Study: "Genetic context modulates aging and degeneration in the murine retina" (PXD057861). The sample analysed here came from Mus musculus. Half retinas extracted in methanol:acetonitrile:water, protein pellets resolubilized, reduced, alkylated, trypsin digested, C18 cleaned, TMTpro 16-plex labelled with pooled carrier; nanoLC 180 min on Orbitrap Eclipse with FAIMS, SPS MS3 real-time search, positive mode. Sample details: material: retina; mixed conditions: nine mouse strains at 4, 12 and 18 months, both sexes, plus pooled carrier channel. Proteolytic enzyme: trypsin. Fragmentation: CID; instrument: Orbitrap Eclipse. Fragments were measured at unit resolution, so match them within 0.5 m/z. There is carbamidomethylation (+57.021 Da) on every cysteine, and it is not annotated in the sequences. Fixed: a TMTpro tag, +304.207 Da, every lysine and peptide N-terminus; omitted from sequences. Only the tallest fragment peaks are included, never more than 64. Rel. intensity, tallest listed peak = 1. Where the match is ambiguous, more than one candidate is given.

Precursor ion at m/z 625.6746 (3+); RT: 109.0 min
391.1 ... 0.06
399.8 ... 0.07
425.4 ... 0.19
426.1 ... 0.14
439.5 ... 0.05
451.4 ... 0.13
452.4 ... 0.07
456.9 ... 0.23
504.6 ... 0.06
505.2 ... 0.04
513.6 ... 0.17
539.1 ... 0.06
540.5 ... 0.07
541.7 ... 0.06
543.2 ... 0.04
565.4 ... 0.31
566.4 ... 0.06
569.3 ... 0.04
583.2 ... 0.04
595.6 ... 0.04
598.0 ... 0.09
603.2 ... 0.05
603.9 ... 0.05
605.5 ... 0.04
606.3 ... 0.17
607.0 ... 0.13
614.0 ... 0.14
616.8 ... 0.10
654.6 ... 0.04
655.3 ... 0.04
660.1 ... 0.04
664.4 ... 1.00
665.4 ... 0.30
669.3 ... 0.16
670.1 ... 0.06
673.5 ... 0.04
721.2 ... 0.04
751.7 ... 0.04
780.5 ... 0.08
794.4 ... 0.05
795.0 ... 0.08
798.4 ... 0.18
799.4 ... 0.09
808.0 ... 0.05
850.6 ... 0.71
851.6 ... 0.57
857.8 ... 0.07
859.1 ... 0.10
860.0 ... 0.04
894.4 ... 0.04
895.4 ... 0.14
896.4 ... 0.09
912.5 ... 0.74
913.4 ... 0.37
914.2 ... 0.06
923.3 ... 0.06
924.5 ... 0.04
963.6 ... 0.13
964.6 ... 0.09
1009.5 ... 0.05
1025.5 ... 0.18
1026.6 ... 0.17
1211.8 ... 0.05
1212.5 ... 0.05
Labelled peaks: 425.4: y3 +HLR, 669.3: y5 +ED, 798.4: y6 +E, 399.8: y6^2, 912.5: y7 +N, 456.9: y7^2, 1025.5: y8 +I, 513.6: y8^2, 606.3: y9^2 +W, 565.4: b2 +FL, 664.4: b3 +V, 850.6: b4 +W, 963.6: b5 +I, 603.9: b7^2 +NE, 794.4: b10^2 +EDH, 894.4: y7-H2O, 895.4: y7-NH3, 566.4: b2 iso1, 665.4: b3 iso1, 799.4: y6 iso1, 896.4: y7-NH3 iso1, 913.4: y7 iso1, 964.6: b5 iso1
Peptide: FLVWINEEDHLR
Confidence: near certain
Close rivals: -
Modified residues: only the fixed ones | Elemental formula: C81[13C]7H132N20[15N]2O23 | Mass error: +0.5 ppm | Matched intensity: 63% | Source protein: Creatine kinase B-type (Ckb, Q04447) | Residues: 225-236 | Protein's organism: Mus musculus | Neutral mass: 1874.002 Da | Order not fixed by the main ion series: F1-L2, E8-D9, L11-R12